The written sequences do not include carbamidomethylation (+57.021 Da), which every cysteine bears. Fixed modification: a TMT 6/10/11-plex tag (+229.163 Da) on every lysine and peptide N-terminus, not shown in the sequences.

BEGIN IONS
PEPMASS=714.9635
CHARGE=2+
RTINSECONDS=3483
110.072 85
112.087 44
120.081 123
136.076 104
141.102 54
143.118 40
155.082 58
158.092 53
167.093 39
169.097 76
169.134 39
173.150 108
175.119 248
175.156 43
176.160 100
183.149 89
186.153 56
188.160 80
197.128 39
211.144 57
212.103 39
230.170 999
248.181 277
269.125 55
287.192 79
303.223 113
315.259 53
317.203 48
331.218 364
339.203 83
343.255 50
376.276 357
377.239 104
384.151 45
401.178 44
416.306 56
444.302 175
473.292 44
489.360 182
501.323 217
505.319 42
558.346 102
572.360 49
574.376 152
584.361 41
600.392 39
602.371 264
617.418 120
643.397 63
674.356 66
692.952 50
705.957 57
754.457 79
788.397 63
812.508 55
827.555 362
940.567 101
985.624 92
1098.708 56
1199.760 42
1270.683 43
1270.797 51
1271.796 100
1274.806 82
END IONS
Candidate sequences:
1) TLGTPLQLK, 0.99
Formula: C60[13C]8H119N13[15N]2O17; Theoretical neutral mass: 1427.9117 Da; Share of listed intensity explained: 55%; Bond coverage: 7 of 8; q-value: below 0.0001; Order not fixed by the main ion series: P5-L6
Explained peaks:
230.170 tag ion
303.223 a1
331.218 b1
339.203 int PLQ
376.276 y1
416.306 a2
444.302 b2
489.360 y2
501.323 b3
574.376 a4
584.361 b4-H2O
600.392 y3-NH3
602.371 b4
617.418 y3
705.957 prec-H2O++
812.508 b6
827.555 y5
940.567 b7
985.624 y7
1098.708 y8

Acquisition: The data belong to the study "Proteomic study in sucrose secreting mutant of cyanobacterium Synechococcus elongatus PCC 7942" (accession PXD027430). Sample origin: Synechococcus elongatus PCC 7942 = FACHB-805. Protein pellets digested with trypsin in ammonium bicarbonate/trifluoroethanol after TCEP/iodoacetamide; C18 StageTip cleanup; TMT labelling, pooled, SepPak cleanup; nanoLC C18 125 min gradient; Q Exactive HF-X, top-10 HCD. Peptides were produced with trypsin as the protease.